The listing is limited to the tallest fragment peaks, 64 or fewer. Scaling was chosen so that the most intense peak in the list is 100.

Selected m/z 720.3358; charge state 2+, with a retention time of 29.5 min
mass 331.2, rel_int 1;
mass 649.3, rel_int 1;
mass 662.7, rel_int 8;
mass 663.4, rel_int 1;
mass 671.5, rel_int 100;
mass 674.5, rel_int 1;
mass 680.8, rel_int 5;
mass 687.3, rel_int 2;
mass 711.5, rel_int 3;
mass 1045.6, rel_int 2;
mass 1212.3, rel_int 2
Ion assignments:
y3: 331.2
precursor-H3PO4++: 671.5
precursor-H2O++: 711.5
Candidates, best first:
  RAS(ph)NQELTEVGR (85%)
  none of these (15%)
Mods: phosphorylation on S3; Theoretical neutral mass: 1438.6566 Da; Mass error: +0.3 ppm; Order not fixed by the main ion series: R1-E9, V10-R12

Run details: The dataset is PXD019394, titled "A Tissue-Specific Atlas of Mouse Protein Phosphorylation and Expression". Biological source: Mus musculus. The protease used was trypsin. Precursors were fragmented using CID; instrument: LTQ Orbitrap. Fragment tolerance: 0.5 m/z.